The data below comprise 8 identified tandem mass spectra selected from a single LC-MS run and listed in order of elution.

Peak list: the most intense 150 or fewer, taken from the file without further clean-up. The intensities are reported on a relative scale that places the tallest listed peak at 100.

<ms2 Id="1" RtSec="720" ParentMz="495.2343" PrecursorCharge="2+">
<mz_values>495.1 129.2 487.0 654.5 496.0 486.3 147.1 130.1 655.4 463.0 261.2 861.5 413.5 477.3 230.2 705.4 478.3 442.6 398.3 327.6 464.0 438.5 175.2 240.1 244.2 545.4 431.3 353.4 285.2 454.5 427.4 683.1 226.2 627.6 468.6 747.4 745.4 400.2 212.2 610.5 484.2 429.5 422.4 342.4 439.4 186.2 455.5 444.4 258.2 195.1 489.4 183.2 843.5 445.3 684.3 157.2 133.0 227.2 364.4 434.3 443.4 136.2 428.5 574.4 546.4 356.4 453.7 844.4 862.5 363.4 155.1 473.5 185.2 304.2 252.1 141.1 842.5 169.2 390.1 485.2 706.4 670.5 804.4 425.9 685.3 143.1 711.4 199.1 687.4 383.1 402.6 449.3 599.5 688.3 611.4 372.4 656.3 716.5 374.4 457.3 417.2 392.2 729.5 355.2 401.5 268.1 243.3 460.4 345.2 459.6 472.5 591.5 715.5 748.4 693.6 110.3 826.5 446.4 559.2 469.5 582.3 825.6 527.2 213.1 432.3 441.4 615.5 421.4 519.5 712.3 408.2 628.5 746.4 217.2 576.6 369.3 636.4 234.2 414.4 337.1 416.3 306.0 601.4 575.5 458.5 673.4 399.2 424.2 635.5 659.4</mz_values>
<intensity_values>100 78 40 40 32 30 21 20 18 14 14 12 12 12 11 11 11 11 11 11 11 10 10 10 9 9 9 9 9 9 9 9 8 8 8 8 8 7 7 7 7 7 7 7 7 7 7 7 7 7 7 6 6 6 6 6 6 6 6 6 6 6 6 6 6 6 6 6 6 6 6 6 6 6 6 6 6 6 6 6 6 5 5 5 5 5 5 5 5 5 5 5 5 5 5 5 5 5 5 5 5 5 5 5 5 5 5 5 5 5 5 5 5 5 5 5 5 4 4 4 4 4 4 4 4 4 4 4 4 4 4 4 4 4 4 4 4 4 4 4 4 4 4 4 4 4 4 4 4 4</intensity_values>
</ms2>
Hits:
1) QGVC(+57.02)FHNK 99%
Identified fragments: 129.2 is y1-H2O, 486.3 is precursor-H2O++, 147.1 is y1, 261.2 is y2, 861.5 is y7, 705.4 is y5, 398.3 is y3, 244.2 is y2-NH3, 545.4 is y4, 431.3 is y7++, 353.4 is y5++, 285.2 is b3, 186.2 is b2, 843.5 is b7, 862.5 is y7 isotope, 169.2 is b2-NH3, 706.4 is y5 isotope, 804.4 is y6, 729.5 is b6, 268.1 is b3-NH3, 399.2 is y3 isotope

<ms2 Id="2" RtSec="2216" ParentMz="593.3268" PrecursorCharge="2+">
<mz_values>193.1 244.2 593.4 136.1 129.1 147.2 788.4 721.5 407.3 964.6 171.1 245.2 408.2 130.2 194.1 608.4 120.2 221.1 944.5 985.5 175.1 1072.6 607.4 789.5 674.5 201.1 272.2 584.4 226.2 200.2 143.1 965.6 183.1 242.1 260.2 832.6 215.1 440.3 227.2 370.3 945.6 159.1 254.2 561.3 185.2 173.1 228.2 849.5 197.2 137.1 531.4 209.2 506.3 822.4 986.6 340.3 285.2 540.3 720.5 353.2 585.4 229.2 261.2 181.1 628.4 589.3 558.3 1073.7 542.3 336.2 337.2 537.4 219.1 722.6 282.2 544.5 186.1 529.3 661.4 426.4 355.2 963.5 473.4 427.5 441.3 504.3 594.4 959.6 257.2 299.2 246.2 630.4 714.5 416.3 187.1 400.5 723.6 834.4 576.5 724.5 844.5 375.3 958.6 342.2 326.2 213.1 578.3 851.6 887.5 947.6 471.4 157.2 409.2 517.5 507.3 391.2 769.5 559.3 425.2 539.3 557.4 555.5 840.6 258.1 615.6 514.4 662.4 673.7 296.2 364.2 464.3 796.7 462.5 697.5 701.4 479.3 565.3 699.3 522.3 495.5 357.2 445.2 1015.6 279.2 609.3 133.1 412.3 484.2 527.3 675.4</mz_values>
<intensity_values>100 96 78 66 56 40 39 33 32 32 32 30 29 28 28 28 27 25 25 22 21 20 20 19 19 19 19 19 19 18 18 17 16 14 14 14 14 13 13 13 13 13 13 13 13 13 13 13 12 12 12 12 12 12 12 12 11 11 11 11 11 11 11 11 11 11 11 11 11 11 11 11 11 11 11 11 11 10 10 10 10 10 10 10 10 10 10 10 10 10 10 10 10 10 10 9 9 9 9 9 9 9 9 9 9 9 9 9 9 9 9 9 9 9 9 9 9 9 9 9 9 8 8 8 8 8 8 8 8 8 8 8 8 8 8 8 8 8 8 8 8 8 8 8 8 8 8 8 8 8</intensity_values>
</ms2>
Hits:
1) LGAGVNGIEDIK 90%
Identified fragments: 129.1 is y1-H2O, 147.2 is y1, 788.4 is y7, 171.1 is b2, 944.5 is y9, 1072.6 is y11, 789.5 is y7 isotope, 674.5 is y6, 584.4 is precursor-H2O++, 143.1 is a2, 242.1 is b3, 260.2 is y2, 370.3 is a5, 945.6 is y9 isotope, 1073.7 is y11 isotope, 504.3 is y4, 299.2 is b4, 375.3 is y3, 887.5 is y8, 1015.6 is y10, 675.4 is y6 isotope

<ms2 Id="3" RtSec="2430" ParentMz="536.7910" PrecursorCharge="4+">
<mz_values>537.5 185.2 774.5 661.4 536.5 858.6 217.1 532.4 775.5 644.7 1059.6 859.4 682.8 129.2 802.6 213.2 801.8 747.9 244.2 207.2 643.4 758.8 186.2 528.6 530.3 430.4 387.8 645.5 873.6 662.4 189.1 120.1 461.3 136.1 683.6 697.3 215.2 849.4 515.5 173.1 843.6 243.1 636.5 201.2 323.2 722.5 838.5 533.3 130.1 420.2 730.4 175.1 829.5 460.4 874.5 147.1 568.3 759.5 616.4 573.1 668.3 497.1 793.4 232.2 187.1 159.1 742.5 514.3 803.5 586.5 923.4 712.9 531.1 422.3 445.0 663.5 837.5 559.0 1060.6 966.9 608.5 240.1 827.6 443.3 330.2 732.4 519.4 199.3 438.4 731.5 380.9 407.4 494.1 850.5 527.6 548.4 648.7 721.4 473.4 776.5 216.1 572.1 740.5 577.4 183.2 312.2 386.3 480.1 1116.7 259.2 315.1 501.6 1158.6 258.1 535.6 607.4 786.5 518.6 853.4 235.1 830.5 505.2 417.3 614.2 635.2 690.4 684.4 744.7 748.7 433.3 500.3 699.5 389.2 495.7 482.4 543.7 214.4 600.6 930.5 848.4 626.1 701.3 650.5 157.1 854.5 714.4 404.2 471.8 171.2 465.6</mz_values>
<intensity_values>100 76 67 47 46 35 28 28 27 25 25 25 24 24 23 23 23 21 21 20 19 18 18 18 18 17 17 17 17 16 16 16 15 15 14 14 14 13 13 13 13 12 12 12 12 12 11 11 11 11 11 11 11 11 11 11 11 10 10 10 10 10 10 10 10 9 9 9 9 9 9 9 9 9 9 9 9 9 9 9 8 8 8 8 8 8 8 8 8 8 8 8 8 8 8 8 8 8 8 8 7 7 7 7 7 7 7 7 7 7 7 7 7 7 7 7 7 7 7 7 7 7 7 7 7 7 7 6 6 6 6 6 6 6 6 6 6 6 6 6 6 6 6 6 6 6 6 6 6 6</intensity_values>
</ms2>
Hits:
1) VISELSGKDVNEVIEAGKEK 99%
Identified fragments: 185.2 is a2, 774.5 is y7, 661.4 is y6, 858.6 is y16++, 532.4 is y5, 775.5 is y7 isotope, 644.7 is y18+++, 682.8 is y19+++, 129.2 is y1-H2O, 213.2 is b2, 801.8 is y15++, 873.6 is y8, 662.4 is y6 isotope, 461.3 is y4, 636.5 is b12++, 533.3 is y5 isotope, 874.5 is y8 isotope, 147.1 is y1, 742.5 is b14++, 559.0 is y10++, 608.5 is y11++, 572.1 is b11++, 1116.7 is y10, 404.2 is y3, 465.6 is b9++

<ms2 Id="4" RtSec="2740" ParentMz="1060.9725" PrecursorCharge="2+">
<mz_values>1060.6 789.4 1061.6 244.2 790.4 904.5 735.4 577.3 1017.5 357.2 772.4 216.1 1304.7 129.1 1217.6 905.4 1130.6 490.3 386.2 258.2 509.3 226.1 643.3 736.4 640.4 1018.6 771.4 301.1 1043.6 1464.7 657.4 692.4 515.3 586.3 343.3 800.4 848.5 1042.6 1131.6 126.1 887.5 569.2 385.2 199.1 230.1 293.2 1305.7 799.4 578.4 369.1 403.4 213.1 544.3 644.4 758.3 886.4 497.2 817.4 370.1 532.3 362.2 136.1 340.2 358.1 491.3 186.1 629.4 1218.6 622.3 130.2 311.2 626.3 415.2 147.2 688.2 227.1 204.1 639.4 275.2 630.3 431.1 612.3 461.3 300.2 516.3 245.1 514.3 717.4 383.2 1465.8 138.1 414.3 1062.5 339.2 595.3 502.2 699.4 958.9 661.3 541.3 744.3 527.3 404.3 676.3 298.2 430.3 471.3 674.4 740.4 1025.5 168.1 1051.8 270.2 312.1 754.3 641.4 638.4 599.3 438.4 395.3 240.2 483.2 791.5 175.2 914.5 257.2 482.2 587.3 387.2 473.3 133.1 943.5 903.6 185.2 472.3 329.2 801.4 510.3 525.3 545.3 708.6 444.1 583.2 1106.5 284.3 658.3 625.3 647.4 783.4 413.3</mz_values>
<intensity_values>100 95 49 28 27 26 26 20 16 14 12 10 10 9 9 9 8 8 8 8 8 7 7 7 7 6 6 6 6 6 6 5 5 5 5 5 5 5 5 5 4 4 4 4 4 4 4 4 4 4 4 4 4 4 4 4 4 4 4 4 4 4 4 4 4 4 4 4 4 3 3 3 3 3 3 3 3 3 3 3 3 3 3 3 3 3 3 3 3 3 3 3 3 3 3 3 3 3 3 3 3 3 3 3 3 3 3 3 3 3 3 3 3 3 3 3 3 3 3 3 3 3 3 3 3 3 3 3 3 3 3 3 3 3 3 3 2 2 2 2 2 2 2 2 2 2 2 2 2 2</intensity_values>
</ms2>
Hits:
1) NEINDAC(+57.02)SSLLDPDSSQQK 99%
Identified fragments: 789.4 is y7, 244.2 is b2, 790.4 is y7 isotope, 904.5 is y8 or b8, 577.3 is y5, 1017.5 is y9, 357.2 is b3, 772.4 is y7-NH3, 216.1 is a2, 1304.7 is y12, 129.1 is y1-H2O, 1217.6 is y11 or b11, 1130.6 is y10, 490.3 is y4, 386.2 is y3-NH3, 258.2 is y2-NH3, 509.3 is y9++, 226.1 is b2-H2O, 640.4 is b6-NH3, 1018.6 is y9 isotope, 1464.7 is y13, 657.4 is b6, 692.4 is y6, 586.3 is b5, 800.4 is b7-NH3, 1131.6 is y10 isotope, 569.2 is b5-NH3, 385.2 is y3-H2O, 1305.7 is y12 isotope, 799.4 is b7-H2O, 578.4 is y5 isotope, 403.4 is y3, 817.4 is b7, 340.2 is b3-NH3, 358.1 is b3 isotope, 491.3 is y4 isotope, 629.4 is a6, 147.2 is y1, 639.4 is b6-H2O, 275.2 is y2, 1465.8 is y13 isotope, 339.2 is b3-H2O, 471.3 is b4, 641.4 is b6-NH3 isotope, 257.2 is y2-H2O, 387.2 is y3-NH3 isotope, 473.3 is y4-NH3, 329.2 is a3, 801.4 is b7-NH3 isotope, 658.3 is b6 isotope

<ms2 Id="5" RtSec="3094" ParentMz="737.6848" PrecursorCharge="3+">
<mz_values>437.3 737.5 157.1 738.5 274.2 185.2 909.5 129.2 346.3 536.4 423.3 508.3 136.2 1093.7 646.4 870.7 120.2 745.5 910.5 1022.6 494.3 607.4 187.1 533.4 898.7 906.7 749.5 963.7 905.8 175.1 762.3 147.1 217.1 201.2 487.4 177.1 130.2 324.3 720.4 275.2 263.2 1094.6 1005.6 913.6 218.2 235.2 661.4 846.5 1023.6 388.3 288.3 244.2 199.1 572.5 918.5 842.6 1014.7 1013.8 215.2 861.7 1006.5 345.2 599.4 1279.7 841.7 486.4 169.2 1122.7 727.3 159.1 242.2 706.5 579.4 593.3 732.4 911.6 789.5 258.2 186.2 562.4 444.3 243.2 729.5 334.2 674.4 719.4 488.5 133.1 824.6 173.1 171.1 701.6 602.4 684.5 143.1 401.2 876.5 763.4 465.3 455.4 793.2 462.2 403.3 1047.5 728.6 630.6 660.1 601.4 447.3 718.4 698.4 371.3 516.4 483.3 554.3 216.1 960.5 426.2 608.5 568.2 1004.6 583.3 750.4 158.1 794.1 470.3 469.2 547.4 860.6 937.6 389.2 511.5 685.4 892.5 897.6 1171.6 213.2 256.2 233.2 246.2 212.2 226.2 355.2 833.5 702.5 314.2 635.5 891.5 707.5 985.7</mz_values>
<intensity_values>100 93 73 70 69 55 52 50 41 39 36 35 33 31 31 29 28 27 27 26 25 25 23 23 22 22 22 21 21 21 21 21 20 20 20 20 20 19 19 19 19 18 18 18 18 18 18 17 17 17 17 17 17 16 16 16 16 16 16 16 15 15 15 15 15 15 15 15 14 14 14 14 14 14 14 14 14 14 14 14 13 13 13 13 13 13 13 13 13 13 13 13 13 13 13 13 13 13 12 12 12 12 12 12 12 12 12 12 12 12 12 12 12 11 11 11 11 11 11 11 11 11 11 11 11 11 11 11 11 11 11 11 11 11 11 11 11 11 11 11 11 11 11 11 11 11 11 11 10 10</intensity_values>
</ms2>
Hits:
1) ALTDAGC(+57.02)ENGEAIC(+57.02)FDVLKK 99%
Identified fragments: 157.1 is a2, 185.2 is b2, 909.5 is y7, 129.2 is y1-H2O, 508.3 is y13+++, 1093.7 is y9, 870.7 is y15++, 120.2 is F immonium, 910.5 is y7 isotope, 1022.6 is y8, 749.5 is y6, 963.7 is y17++, 147.1 is y1, 487.4 is y4, 1094.6 is y9 isotope, 1023.6 is y8 isotope, 388.3 is y3, 1279.7 is y11, 602.4 is y5, 401.2 is b4, 750.4 is y6 isotope

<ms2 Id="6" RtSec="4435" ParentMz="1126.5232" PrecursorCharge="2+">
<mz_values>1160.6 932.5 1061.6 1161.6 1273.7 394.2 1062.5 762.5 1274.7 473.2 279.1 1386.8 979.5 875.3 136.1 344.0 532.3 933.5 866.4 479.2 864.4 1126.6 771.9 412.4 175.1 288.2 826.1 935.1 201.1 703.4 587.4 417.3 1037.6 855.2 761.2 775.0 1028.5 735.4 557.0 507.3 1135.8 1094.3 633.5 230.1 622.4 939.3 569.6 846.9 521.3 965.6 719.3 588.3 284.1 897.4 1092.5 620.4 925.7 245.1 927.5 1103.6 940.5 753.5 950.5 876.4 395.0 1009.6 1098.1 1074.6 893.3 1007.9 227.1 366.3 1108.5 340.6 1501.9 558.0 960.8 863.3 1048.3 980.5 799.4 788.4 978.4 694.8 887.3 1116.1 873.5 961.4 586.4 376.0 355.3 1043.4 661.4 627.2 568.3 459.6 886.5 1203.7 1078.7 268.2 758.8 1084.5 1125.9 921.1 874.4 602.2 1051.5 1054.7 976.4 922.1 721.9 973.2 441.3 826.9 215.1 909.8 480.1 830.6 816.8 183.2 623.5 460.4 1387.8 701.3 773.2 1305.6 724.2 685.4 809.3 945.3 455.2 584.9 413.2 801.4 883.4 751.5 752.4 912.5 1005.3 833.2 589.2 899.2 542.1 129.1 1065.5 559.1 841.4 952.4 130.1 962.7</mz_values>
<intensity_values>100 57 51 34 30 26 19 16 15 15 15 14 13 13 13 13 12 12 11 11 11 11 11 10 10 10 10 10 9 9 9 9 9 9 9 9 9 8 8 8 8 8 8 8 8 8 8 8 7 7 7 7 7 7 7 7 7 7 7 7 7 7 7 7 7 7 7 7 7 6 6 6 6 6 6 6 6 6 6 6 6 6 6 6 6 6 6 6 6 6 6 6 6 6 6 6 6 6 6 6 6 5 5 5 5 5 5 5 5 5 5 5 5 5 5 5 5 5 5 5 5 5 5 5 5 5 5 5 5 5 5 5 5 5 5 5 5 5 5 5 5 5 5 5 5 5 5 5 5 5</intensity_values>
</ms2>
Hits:
1) YDDIDEDLIVEGLTEDEIR 99%
Identified fragments: 1160.6 is y10, 932.5 is y8, 1061.6 is y9, 1161.6 is y10 isotope, 1273.7 is y11, 394.2 is b3, 1062.5 is y9 isotope, 762.5 is y6, 1274.7 is y11 isotope, 279.1 is b2, 1386.8 is y12, 979.5 is b8, 875.3 is y7, 532.3 is y4, 933.5 is y8 isotope, 866.4 is b7, 479.2 is a4, 175.1 is y1, 288.2 is y2, 417.3 is y3, 507.3 is b4, 622.4 is b5, 1092.5 is b9, 876.4 is y7 isotope, 395.0 is b3 isotope, 1074.6 is b9-H2O, 366.3 is a3, 1501.9 is y13, 980.5 is b8 isotope, 961.4 is b8-H2O, 661.4 is y5, 1387.8 is y12 isotope

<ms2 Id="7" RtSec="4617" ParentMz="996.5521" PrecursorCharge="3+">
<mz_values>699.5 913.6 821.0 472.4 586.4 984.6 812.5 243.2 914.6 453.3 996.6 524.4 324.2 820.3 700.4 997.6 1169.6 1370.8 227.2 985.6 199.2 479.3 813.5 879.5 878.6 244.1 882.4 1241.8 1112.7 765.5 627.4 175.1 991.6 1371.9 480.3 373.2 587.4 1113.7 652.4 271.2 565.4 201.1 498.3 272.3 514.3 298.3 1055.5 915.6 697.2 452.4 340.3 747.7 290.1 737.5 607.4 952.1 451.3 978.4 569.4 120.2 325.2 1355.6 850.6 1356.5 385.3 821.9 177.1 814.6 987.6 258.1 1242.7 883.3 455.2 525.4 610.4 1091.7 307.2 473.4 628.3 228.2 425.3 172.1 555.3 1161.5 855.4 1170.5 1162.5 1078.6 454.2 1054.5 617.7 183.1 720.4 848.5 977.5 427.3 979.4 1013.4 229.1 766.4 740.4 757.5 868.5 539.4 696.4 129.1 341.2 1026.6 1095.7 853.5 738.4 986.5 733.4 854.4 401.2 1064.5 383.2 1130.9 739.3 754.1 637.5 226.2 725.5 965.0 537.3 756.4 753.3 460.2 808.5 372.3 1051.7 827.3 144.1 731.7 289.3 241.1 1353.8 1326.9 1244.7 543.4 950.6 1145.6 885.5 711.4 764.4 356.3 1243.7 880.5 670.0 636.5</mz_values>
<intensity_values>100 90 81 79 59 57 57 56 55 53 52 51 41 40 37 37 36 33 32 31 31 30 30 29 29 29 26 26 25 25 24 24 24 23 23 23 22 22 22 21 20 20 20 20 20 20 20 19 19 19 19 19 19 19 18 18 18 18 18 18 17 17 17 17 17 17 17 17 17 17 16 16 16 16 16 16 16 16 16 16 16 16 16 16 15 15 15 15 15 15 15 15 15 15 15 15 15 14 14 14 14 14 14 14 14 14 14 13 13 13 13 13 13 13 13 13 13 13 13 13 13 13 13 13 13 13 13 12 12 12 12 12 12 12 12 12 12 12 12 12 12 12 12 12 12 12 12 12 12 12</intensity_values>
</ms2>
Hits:
1) IIAEAGPIIIGDNNLIEEQATIINPSLR 99%
Identified fragments: 699.5 is y6, 913.6 is y8, 472.4 is y4, 586.4 is y5, 984.6 is y9, 812.5 is y7, 914.6 is y8 isotope, 700.4 is y6 isotope, 1370.8 is y12, 227.2 is b2, 985.6 is y9 isotope, 199.2 is a2, 813.5 is y7 isotope, 878.6 is b9, 1241.8 is y11, 1112.7 is y10, 765.5 is b8, 175.1 is y1, 991.6 is b10, 1371.9 is y12 isotope, 587.4 is y5 isotope, 1113.7 is y10 isotope, 652.4 is b7, 271.2 is y2-NH3, 498.3 is b5, 298.3 is b3, 569.4 is y5-NH3, 1242.7 is y11 isotope, 473.4 is y4 isotope, 555.3 is b6, 427.3 is b4, 766.4 is b8 isotope, 696.4 is b14++

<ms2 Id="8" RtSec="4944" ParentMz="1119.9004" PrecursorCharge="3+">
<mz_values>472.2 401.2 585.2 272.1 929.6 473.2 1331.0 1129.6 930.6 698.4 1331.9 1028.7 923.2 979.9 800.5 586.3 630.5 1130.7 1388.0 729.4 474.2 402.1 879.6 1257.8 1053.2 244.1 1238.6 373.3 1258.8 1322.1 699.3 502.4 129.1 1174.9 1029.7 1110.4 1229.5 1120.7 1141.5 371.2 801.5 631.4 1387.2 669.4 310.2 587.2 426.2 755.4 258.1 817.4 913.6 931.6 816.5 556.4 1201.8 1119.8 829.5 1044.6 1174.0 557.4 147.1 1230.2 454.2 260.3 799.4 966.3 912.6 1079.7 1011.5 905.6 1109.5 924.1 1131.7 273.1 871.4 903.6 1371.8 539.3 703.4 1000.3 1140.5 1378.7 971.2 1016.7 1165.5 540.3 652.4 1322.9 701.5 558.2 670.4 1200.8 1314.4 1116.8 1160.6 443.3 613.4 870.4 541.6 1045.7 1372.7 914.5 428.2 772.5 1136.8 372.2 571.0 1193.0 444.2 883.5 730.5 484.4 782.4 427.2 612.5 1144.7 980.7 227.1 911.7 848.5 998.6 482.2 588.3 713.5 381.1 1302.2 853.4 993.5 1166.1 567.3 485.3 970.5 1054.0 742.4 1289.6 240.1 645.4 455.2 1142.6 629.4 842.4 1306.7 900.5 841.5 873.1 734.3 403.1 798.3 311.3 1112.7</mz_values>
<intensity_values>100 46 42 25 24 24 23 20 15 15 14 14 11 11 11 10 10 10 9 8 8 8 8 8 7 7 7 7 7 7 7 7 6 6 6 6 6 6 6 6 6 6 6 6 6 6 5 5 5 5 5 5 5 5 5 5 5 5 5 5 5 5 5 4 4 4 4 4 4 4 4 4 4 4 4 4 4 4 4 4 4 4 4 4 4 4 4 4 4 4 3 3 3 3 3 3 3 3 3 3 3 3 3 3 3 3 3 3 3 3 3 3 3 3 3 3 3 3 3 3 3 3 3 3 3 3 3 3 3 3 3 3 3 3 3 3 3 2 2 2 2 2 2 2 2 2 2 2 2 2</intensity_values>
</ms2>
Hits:
1) (-17.03)-QC(+57.02)EALLGQQELFLSKEENGATVEAVQELIK 99%
Identified fragments: 472.2 is b4, 401.2 is b3, 585.2 is b5, 272.1 is b2, 929.6 is y8, 473.2 is b4 isotope, 1331.0 is y24++, 1129.6 is y10, 930.6 is y8 isotope, 698.4 is b6, 1028.7 is y9, 923.2 is y17++, 979.9 is y18++, 800.5 is y7, 586.3 is b5 isotope, 630.5 is y5, 1130.7 is y10 isotope, 729.4 is y6, 402.1 is b3 isotope, 1257.8 is y12, 244.1 is a2, 373.3 is y3, 1258.8 is y12 isotope, 699.3 is b6 isotope, 502.4 is y4, 1029.7 is y9 isotope, 801.5 is y7 isotope, 755.4 is b7, 147.1 is y1, 454.2 is b4-H2O, 260.3 is y2, 1011.5 is b9, 1371.8 is y13, 1140.5 is b10, 1200.8 is y11, 883.5 is b8, 730.5 is y6 isotope, 484.4 is y4-H2O, 612.5 is y5-H2O, 567.3 is b5-H2O

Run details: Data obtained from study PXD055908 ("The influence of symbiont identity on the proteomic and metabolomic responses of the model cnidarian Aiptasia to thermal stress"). Sample organism: Exaiptasia diaphana. Sample details: material: host tissue fraction (symbionts removed). Digestion: trypsin. The measurements used Orbitrap Fusion Lumos as the mass spectrometer and HCD for fragmentation. Fragment masses are of low resolution, good to about 0.5 m/z.